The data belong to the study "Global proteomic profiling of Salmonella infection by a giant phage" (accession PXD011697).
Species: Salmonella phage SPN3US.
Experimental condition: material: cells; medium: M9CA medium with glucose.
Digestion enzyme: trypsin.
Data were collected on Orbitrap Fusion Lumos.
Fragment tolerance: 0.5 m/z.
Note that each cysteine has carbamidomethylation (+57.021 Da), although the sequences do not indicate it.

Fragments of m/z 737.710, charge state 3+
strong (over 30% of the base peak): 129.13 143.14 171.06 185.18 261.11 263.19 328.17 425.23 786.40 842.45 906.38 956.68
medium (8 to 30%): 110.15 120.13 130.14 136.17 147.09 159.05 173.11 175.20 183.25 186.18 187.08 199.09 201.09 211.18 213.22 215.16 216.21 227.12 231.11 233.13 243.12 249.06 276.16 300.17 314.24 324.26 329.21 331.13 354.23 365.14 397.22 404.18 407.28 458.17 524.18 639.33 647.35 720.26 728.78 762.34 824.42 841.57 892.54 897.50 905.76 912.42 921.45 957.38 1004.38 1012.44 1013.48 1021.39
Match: GLETPLRPPMDELDNETRK
Probability correct: 0.90
Alternative assignments: none
Calculated mass: 2210.1001 Da; Cleavages seen: 8 of 18; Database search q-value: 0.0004
Peak identities: 147.09 [y1]; 404.18 [y3]; 647.35 [y5]; 324.26 [y5 2+]; 762.34 [y6]; 1004.38 [y8]; 906.38 [y15 2+]; 956.68 [y16 2+]; 1021.39 [y17 2+]; 171.06 [b2]; 300.17 [b3]; 129.13 [y1-H2O]; 143.14 [a2]